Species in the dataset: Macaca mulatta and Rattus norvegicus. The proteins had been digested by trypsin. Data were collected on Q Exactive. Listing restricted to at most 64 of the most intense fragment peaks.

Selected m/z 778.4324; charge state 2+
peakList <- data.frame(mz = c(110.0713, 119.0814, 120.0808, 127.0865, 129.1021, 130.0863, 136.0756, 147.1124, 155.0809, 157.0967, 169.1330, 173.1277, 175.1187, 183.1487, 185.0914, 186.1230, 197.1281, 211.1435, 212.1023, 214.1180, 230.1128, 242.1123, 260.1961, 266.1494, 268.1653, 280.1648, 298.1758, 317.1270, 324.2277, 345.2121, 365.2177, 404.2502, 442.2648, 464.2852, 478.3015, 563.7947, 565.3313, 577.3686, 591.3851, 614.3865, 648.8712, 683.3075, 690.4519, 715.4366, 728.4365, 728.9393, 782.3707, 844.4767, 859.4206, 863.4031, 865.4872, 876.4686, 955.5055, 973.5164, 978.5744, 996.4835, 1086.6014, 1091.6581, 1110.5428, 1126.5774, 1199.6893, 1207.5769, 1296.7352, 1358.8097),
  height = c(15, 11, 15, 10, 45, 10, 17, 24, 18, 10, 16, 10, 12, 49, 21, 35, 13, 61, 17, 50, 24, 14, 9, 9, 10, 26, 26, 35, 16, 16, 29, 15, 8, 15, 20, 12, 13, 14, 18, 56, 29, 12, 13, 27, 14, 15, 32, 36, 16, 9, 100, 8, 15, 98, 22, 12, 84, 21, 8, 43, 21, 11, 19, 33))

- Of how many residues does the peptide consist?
  Peptide length = 15 residues.

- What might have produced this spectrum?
  ATSPLIEETPIGSIK
Assignment confidence: 0.99
Alternative assignments: none

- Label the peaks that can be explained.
  y9 (973.5164); y10 (1086.6014); y6 (614.3865); y1-H2O (129.1021); y8 (844.4767); y12^2+ (648.8712); y7 (715.4366); internal SPL (298.1758); internal SPL-H2O (280.1648); y1 (147.1124); y11 (1199.6893); y12 (1296.7352); b2-H2O (155.0809); internal PLI (324.2277); y9-H2O (955.5055); y4 (404.2502); b3-H2O (242.1123); b6-H2O (565.3313); y1-NH3 (130.0863); internal PIG (268.1653); y2 (260.1961)